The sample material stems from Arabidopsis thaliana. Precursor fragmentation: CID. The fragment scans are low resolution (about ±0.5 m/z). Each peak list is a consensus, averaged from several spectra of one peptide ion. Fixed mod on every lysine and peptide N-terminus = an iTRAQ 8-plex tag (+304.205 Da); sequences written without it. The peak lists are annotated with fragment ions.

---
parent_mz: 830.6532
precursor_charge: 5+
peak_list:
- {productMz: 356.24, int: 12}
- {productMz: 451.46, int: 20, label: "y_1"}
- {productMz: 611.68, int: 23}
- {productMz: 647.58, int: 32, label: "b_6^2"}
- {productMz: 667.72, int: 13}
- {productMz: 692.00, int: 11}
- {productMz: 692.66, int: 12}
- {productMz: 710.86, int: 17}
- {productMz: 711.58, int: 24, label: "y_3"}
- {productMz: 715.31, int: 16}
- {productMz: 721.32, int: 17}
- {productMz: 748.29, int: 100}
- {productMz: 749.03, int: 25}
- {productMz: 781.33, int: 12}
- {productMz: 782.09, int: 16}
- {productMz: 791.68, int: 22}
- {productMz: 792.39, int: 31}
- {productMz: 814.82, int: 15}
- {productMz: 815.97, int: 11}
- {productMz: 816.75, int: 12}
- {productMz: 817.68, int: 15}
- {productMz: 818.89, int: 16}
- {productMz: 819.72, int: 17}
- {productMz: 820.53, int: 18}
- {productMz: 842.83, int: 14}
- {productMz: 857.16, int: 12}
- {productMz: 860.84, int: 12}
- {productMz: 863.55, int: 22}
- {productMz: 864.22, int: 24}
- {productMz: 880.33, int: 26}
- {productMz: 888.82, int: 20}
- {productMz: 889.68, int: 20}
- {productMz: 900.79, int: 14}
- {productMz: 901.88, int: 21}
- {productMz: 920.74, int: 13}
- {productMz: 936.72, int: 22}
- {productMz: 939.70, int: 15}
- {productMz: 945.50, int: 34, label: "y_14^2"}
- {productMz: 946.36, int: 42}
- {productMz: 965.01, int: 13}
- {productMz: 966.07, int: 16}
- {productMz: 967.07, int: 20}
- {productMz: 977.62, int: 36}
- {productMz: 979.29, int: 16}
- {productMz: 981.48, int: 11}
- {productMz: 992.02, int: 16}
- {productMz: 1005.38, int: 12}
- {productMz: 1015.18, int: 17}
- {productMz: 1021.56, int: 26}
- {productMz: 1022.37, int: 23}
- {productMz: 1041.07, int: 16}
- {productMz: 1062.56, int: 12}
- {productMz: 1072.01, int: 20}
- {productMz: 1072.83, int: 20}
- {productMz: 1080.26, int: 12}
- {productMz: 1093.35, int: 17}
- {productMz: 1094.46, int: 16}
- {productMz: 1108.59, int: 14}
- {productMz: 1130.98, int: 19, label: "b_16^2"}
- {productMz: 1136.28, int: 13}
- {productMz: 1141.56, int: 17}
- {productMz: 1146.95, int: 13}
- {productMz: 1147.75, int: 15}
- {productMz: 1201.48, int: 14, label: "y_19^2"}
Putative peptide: VNITEKPIASSPDLSVLQSEDSAFVDSPYK
Posterior probability: 0.90
Chemical formula: C164[13C]21H298N43[15N]3O60 | Calculated mass: 4148.2297 Da | Share of listed intensity explained: 12% | Bonds covered: 5 of 29 | Source protein: Small ribosomal subunit protein cS22 (PSRP2, Q8VYM4) | Residues: 149-178 | Taxon: Arabidopsis thaliana | Order taken from the database: V1-K6, P7-S11, P12-V16, L17-S27, P28-Y29